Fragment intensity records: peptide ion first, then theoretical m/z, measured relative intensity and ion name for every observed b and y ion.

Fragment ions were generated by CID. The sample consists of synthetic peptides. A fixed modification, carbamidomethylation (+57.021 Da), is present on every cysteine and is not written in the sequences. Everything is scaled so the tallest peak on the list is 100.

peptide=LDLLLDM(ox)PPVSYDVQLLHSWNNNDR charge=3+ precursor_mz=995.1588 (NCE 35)
342.202 4 b(3)
455.286 5 b(4)
521.726 1 y(8)++
568.370 3 b(5)
683.397 3 b(6)
698.839 2 y(11)++
748.374 3 y(12)++
805.887 2 y(13)++
830.433 11 b(7)
887.419 1 y(14)++
905.386 3 y(7)
930.935 3 y(15)++
1028.995 6 y(17)++
1042.445 2 y(8)
1077.522 100 y(18)++
1151.039 29 y(19)++
1176.601 4 b(20)++
1208.553 56 y(20)++
1210.639 2 b(11)
1233.622 2 b(21)++
1265.095 38 y(21)++
1321.637 4 y(22)++

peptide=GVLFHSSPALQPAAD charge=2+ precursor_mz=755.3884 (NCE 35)
373.172 50 y(4)
501.230 16 y(5)
505.277 2 b(10)++
547.267 2 y(11)++
554.309 3 b(5)
569.306 6 b(11)++
614.314 4 y(6)
617.833 10 b(12)++
620.801 3 y(12)++
641.341 8 b(6)
653.351 14 b(13)++
677.344 15 y(13)++
685.352 6 y(7)
688.870 64 b(14)++
726.878 44 y(14)++
728.373 22 b(7)
782.404 14 y(8)
825.425 5 b(8)
869.436 5 y(9)
896.462 10 b(9)
956.468 4 y(10)
1009.547 39 b(10)
1093.527 2 y(11)
1137.605 100 b(11)

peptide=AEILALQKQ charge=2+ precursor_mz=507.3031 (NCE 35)
147.076 7 y(1)
201.087 14 b(2)
275.171 15 y(2)
294.179 3 y(5)++
314.171 18 b(3)
403.230 18 y(3)
407.263 14 y(7)++
427.255 23 b(4)
434.269 21 b(8)++
471.785 7 y(8)++
498.292 100 b(5)
516.314 18 y(4)
587.351 31 y(5)
611.376 32 b(6)
700.435 25 y(6)
739.435 25 b(7)
813.519 15 y(7)
867.530 49 b(8)

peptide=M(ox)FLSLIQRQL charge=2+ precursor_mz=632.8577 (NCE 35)
260.160 5 y(2)
295.111 25 b(2)
408.195 57 b(3)
416.262 45 y(3)
429.264 3 y(7)++
485.806 3 y(8)++
495.227 16 b(4)
503.281 16 b(8)++
544.320 74 y(4)
559.340 6 y(9)++
567.310 100 b(9)++
608.311 19 b(5)
657.404 57 y(5)
721.395 26 b(6)
770.488 28 y(6)
849.454 22 b(7)
857.520 82 y(7)
970.604 27 y(8)
1005.555 28 b(8)
1117.673 2 y(9)
1133.614 2 b(9)

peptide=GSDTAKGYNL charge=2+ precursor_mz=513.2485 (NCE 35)
246.145 36 y(2)
260.088 5 b(3)
309.148 2 b(7)++
361.135 25 b(4)
383.708 2 y(7)++
390.680 5 b(8)++
409.208 4 y(3)
432.173 36 b(5)
441.222 21 y(8)++
447.701 46 b(9)++
466.230 16 y(4)
484.738 12 y(9)++
560.267 23 b(6)
594.325 39 y(5)
617.289 7 b(7)
665.362 41 y(6)
766.409 32 y(7)
780.352 100 b(8)
881.436 21 y(8)
894.395 61 b(9)

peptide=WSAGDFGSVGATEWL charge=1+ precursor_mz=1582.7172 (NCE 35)
517.204 10 b(5)
619.309 3 y(5)
664.273 3 b(6)
676.330 8 y(6)
721.294 11 b(7)
775.398 19 y(7)
808.326 5 b(8)
862.430 14 y(8)
907.394 59 b(9)
919.452 29 y(9)
964.416 16 b(10)
1035.453 30 b(11)
1066.520 51 y(10)
1136.501 18 b(12)
1181.547 4 y(11)
1238.569 11 y(12)
1265.543 70 b(13)
1309.606 33 y(13)
1396.638 9 y(14)
1451.623 100 b(14)

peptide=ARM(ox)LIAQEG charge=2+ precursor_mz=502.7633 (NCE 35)
205.082 11 y(2)
333.140 9 y(3)
400.726 9 b(7)++
404.178 33 y(4)
465.247 100 b(8)++
488.265 8 b(4)
517.262 4 y(5)
601.349 70 b(5)
672.386 22 b(6)
777.381 2 y(7)
800.445 41 b(7)